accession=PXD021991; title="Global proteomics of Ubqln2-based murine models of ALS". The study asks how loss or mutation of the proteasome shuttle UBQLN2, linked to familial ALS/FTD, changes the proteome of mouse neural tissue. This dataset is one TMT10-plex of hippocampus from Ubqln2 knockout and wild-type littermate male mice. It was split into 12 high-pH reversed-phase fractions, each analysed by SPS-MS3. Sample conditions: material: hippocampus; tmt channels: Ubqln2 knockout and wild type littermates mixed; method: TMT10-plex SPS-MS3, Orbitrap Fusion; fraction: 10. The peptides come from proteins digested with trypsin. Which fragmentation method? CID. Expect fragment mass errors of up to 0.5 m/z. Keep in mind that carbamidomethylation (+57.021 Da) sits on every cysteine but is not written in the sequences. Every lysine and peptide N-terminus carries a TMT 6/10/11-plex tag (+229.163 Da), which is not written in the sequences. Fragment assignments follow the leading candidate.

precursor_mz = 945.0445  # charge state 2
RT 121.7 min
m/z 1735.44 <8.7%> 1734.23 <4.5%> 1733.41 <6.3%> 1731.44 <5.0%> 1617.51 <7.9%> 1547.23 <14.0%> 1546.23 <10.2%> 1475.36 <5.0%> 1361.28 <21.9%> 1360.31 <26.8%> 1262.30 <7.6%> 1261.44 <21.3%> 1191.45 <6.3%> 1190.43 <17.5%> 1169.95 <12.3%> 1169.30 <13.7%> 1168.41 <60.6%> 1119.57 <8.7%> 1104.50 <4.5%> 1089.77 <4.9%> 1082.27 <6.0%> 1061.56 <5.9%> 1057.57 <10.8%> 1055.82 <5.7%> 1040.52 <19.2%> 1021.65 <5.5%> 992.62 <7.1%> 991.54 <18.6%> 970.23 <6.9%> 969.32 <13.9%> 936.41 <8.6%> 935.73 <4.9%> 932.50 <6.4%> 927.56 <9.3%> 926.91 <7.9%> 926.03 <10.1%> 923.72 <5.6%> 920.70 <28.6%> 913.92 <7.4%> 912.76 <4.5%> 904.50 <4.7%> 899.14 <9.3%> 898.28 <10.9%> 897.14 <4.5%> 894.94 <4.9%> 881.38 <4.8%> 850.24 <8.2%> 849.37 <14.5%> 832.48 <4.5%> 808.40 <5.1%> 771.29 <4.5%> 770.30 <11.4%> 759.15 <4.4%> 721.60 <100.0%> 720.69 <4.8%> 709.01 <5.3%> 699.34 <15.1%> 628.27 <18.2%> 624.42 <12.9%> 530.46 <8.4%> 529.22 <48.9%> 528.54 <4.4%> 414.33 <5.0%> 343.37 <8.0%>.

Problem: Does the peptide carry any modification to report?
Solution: No.

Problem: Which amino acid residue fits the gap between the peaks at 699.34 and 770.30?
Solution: The step is 70.96; alanine (A) has residue mass 71.04 and matches it.

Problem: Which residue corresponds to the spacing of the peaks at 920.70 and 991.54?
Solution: Gap 70.84: alanine (A), residue mass 71.04.

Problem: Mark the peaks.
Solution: 624.42: y6, 721.60: y7 +P, 849.37: y8 +Q, 920.70: y9 +A, 991.54: y10 +A, 1119.57: y11 +Q, 1190.43: y12 +A, 1261.44: y13 +A, 414.33: b2 +LA, 529.22: b3 +D, 628.27: b4 +V, 699.34: b5 +A, 770.30: b6 +A, 898.28: b7 +Q, 969.32: b8 +A, 1040.52: b9 +A, 1168.41: b10 +Q, 832.48: y8-NH3, 881.38: b7-NH3, 771.29: b6 isotope, 850.24: y8 isotope, 970.23: b8 isotope, 992.62: y10 isotope, 1169.30: b10 isotope, 1191.45: y12 isotope, 1262.30: y13 isotope

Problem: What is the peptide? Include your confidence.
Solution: LADVAAQAAQPPALAPR (99%)

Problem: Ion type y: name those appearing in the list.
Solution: y6, y7, y8, y9, y10, y11, y12 and y13.

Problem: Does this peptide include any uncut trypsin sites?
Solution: Missed sites: 0.

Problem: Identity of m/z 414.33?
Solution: At m/z 414.33: b2, corresponding to the first 2 residues (LA), charge 1+.

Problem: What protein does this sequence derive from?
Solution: Isoform 3 of Elongation factor 1-delta (Eef1d, P57776-3, Mus musculus), residues 140 to 156; it is shared, with other genes numbering 1.